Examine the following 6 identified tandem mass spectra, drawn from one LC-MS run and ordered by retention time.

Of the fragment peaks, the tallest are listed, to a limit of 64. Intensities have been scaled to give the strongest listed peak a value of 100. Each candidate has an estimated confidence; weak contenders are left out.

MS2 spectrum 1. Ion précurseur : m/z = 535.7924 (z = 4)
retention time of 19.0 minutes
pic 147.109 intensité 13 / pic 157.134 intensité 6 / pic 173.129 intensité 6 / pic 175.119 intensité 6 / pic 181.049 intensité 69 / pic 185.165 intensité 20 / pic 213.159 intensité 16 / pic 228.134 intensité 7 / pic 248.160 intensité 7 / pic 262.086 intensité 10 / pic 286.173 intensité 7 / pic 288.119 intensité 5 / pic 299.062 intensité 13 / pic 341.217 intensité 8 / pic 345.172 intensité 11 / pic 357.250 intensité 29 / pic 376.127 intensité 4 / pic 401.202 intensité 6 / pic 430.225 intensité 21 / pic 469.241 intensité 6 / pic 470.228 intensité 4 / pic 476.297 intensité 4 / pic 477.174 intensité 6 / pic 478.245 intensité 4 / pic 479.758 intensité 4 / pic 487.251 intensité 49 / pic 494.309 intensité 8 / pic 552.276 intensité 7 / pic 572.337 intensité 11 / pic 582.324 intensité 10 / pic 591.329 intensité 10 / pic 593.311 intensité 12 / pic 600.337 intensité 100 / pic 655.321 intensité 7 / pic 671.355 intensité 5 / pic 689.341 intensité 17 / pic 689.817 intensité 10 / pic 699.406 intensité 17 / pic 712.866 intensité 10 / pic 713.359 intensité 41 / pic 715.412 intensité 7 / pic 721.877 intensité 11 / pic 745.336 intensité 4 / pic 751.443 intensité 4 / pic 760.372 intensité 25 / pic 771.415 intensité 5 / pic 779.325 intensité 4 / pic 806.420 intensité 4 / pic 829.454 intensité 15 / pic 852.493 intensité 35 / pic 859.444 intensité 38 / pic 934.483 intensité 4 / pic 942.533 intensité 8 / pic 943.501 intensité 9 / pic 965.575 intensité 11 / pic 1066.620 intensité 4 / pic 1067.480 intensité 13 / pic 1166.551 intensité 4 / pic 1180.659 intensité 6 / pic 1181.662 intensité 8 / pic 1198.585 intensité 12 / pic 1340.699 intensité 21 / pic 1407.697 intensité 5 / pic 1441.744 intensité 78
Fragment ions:
- y3, 357.250
- y4, 494.309
- y6, 751.443
- y7, 852.493
- y8, 965.575
- y9, 1066.620
- y10, 1180.659
- y11, 1340.699
- y12, 1441.744
- y18 3+, 671.355
- b5, 487.251
- b6, 600.337
- b7, 699.406
- y4-H2O, 476.297
- y12-NH3 2+, 712.866
- b5-H2O, 469.241
- b5-NH3, 470.228
- b6-H2O, 582.324
- a6, 572.337
- internal-IV-CO, 185.165
- internal-IV, 213.159
- internal-TC(+57.02), 262.086
- internal-TGE, 288.119
- internal-TC(+57.02)N, 376.127
- internal-TGEI, 401.202
- internal-TC(+57.02)NT, 477.174
- y10 isotope, 1181.662
Peptide candidates:
#1 KATGEIVTC(+57.02)NTITEKHPLK 99%
From protein: 60S ribosomal protein L20 (SMACR_04642, A0A8S8ZD50)

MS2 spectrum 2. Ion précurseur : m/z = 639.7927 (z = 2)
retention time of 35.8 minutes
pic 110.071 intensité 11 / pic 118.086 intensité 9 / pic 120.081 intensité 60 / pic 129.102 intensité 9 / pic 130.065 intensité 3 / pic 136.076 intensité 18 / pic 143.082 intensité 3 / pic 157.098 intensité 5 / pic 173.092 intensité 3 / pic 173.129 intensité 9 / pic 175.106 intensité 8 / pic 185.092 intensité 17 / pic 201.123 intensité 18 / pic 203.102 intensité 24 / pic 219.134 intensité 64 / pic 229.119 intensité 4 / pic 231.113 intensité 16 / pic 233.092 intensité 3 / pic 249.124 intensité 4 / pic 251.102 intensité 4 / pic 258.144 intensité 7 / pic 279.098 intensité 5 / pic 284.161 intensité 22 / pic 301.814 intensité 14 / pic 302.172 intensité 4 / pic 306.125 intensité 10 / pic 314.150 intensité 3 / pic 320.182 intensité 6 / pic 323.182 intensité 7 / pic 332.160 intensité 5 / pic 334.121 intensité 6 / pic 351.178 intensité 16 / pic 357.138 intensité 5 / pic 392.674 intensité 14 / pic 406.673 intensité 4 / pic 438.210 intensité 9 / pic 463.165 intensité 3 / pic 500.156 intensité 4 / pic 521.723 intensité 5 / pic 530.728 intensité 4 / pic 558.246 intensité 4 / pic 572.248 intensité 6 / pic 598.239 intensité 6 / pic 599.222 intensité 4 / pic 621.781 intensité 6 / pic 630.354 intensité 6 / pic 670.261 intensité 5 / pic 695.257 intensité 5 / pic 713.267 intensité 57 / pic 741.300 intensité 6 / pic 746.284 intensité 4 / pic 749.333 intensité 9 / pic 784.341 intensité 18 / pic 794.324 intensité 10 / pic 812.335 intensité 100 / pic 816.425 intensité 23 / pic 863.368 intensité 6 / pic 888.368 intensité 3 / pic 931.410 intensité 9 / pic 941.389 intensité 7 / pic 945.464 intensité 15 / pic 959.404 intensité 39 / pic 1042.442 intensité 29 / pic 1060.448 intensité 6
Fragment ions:
- y6, 630.354
- y8, 816.425
- y9, 945.464
- b2, 334.121
- b3, 463.165
- a2, 306.125
Peptide candidates:
#1 M(+15.99)WEGEAVEVGR 90%
From protein: PUA domain-containing protein (SMACR_08095, A0A8S8ZPH1)

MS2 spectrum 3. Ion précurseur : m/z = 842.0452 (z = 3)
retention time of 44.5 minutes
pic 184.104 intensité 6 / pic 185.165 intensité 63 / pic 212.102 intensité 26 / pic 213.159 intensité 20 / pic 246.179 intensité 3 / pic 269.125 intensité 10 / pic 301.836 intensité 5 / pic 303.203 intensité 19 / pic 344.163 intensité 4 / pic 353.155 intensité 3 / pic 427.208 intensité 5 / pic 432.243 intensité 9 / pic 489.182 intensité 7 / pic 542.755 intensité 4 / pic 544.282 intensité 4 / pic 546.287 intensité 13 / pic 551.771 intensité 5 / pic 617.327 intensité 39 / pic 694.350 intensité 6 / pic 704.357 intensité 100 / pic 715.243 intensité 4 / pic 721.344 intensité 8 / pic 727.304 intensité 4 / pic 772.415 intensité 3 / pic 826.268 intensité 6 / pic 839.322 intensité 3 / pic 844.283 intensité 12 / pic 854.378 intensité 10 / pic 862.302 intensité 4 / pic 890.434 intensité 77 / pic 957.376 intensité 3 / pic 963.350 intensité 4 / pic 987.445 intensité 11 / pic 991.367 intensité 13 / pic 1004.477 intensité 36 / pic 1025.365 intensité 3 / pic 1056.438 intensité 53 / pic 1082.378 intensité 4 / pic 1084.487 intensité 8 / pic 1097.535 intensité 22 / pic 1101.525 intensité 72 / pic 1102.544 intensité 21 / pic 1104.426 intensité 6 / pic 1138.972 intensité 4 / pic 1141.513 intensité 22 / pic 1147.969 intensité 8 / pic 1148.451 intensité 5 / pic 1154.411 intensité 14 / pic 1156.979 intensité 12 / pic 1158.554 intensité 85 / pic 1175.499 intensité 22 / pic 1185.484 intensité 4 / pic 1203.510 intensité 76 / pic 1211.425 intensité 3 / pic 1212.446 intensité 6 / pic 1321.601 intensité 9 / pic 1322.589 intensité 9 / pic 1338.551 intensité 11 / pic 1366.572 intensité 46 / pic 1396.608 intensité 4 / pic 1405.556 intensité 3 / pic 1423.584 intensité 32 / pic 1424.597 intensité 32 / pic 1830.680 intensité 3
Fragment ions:
- y2, 246.179
- y3, 303.203
- y4, 432.243
- y5, 546.287
- y6, 617.327
- y7, 704.357
- y8, 890.434
- y9, 1004.477
- y10, 1101.525
- y11, 1158.554
- y12, 1321.601
- b2, 213.159
- b7, 694.350
- b8, 854.378
- b10, 1056.438
- b11, 1203.510
- b12, 1366.572
- b13, 1423.584
- y7-NH3 2+, 344.163
- y9-NH3, 987.445
- y10-NH3, 1084.487
- y10-NH3 2+, 542.755
- y11-NH3, 1141.513
- y21-NH3 2+, 1147.969
- b11-H2O, 1185.484
- a2, 185.165
- internal-PN, 212.102
- internal-GPN, 269.125
- internal-GGTH, 353.155
- b13 isotope, 1424.597
Peptide candidates:
#1 VIEGGTHC(+57.02)SDFYGPNWSANEGVK 99%
From protein: Serine peptidase (SMACR_09286, A0A8S8ZHI9)

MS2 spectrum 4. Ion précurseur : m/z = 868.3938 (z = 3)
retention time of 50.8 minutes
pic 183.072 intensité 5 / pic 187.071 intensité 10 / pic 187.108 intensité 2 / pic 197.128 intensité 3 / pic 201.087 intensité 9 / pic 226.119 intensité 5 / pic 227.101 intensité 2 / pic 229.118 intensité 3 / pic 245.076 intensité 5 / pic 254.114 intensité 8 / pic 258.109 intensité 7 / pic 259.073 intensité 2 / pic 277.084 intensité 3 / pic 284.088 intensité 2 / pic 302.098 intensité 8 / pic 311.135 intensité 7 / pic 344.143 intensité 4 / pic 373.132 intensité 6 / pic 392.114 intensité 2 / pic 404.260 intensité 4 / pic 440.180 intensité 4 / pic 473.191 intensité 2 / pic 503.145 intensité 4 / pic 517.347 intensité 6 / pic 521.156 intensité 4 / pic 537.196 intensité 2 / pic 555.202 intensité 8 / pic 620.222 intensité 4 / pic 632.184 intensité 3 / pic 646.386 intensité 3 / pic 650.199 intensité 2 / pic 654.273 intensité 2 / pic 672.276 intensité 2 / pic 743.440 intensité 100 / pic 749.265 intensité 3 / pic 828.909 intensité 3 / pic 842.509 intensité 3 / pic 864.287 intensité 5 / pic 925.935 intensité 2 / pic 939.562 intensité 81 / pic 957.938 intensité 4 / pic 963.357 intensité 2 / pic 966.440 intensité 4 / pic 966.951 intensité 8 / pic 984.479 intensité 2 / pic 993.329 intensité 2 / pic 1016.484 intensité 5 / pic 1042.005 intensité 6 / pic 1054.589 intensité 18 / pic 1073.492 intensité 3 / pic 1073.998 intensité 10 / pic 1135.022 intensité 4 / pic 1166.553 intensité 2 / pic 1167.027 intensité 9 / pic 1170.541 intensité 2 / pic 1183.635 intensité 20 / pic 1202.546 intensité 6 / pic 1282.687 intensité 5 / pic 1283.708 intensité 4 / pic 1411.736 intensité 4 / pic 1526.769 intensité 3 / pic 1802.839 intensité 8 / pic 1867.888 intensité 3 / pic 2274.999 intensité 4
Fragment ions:
- y3, 404.260
- y4, 517.347
- y5, 646.386
- y6, 743.440
- y7, 842.509
- y8, 939.562
- y9, 1054.589
- y10, 1183.635
- y11, 1282.687
- y12, 1411.736
- y13, 1526.769
- y15, 1802.839
- y16 2+, 966.440
- y18 2+, 1073.492
- y19, 2274.999
- b2, 201.087
- b7, 672.276
- y16-CH4SO, 1867.888
- y16-NH3 2+, 957.938
- b3-H2O, 254.114
- b4-H2O, 311.135
- b5-H2O, 440.180
- b6-H2O, 555.202
- b7-H2O, 654.273
- internal-GE, 187.071
- internal-PV, 197.128
- internal-PE, 227.101
- internal-VE, 229.118
- internal-ED, 245.076
- internal-AGE, 258.109
- internal-EM(+15.99)-H2O, 259.073
- internal-EM(+15.99), 277.084
- internal-GED-H2O, 284.088
- internal-GED, 302.098
- internal-EDV, 344.143
- internal-AGED, 373.132
- internal-M(+15.99)ED, 392.114
- internal-EM(+15.99)ED, 521.156
Peptide candidates:
#1 EAAGEDVEM(+15.99)EDEVEDPVPELTKR 99%
From protein: CDC48 protein (SMACR_00109, A0A8S8ZNS3)

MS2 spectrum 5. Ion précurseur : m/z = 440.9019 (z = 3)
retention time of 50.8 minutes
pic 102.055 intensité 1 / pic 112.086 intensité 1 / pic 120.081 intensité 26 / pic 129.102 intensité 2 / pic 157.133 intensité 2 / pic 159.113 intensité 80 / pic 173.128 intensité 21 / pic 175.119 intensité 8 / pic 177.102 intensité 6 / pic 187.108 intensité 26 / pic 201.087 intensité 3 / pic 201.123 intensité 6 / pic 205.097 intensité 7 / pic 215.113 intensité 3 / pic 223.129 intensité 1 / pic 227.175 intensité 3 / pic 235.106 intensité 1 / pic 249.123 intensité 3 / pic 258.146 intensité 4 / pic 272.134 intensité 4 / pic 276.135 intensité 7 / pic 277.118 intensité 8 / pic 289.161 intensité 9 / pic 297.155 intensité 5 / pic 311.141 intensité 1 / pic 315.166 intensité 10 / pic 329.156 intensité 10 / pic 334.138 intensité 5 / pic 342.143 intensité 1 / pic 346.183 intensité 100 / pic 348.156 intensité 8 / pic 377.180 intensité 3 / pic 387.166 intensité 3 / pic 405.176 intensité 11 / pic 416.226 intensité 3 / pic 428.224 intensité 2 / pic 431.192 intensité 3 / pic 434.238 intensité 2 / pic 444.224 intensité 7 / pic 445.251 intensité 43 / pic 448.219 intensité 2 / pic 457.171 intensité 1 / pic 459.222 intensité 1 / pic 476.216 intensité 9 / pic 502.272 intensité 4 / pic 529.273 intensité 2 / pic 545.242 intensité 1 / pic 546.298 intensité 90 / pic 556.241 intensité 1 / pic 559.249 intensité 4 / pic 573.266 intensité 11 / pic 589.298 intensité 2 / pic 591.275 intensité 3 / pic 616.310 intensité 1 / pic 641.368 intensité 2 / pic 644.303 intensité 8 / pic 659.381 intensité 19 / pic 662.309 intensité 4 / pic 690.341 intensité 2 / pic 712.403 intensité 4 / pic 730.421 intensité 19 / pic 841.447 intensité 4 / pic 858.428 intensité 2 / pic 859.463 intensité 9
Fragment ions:
- y1, 175.119
- y3, 289.161
- y4, 346.183
- y5, 445.251
- y5 2+, 223.129
- y6, 546.298
- y7, 659.381
- y8, 730.421
- y9, 859.463
- b2, 187.108
- b3, 258.146
- b4, 315.166
- b6, 591.275
- b7, 662.309
- y2-NH3, 215.113
- y3-NH3, 272.134
- y4-NH3, 329.156
- y5-NH3, 428.224
- y6-NH3, 529.273
- y7-H2O, 641.368
- y8-H2O, 712.403
- y9-H2O, 841.447
- b4-H2O, 297.155
- b5-H2O, 444.224
- b6-H2O, 573.266
- b7-H2O, 644.303
- b9-H2O, 858.428
- a2, 159.113
- internal-TV-CO, 173.128
- internal-GF-CO, 177.102
- internal-EA, 201.087
- internal-TV, 201.123
- internal-GF, 205.097
- internal-FE-CO, 249.123
- internal-AGF, 276.135
- internal-FE, 277.118
- internal-GFE, 334.138
- internal-FEA, 348.156
- internal-AGFE, 405.176
- E immonium, 102.055
- R-NH3 immonium, 112.086
- F immonium, 120.081
Peptide candidates:
#1 SVAGFEAITVGGGR 99%
From protein: Uncharacterized protein (SMACR_03236, A0A8S9A1E8)

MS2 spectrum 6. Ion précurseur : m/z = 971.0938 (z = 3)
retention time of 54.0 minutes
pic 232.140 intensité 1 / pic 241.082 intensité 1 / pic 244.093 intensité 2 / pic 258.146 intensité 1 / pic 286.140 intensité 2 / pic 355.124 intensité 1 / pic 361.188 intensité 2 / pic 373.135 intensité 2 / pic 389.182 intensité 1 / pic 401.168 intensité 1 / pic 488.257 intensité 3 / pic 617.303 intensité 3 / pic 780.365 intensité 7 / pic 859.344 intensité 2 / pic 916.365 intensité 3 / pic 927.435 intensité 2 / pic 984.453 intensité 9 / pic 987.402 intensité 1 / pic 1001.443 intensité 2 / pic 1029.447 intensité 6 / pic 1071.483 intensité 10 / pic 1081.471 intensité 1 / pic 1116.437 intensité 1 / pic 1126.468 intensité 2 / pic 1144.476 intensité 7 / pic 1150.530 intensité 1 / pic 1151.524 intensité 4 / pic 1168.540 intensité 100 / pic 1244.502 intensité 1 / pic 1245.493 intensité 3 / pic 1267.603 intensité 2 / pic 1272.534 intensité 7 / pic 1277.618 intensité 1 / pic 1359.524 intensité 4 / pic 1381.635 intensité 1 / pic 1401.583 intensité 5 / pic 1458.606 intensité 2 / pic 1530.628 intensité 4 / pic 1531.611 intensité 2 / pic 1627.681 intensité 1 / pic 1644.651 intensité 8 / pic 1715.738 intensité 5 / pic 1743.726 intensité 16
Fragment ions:
- y2, 232.140
- y4, 488.257
- y5, 617.303
- y6, 780.365
- y7, 927.435
- y8, 984.453
- y9, 1071.483
- y10, 1168.540
- y11, 1267.603
- y12, 1381.635
- b3, 286.140
- b4, 401.168
- b8, 916.365
- b9, 1029.447
- b10, 1144.476
- b11, 1272.534
- b12, 1401.583
- b13, 1530.628
- b14, 1644.651
- b15, 1743.726
- y10-H2O, 1150.530
- y10-NH3, 1151.524
- b10-H2O, 1126.468
- a3, 258.146
- a15, 1715.738
- internal-DQ, 244.093
- internal-DQE-H2O, 355.124
- internal-DQE, 373.135
- internal-PSGF, 389.182
Peptide candidates:
#1 DGIDDEDRIDQEENVPSGFYEQQGR 99%
From protein: E3 ubiquitin-protein ligase (SMACR_02955, A0A8S8ZUU7)

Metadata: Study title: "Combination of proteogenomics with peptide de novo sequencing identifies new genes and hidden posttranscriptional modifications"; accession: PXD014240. Sample species: Sordaria macrospora. Experimental condition: strain: R19027 (wild type); genotype: wild type; genome: PRJNA391581; material: mycelium; time: 7 days; medium: BMM liquid medium; method: trypsin digestion, pH 8. Protease for the digest: trypsin.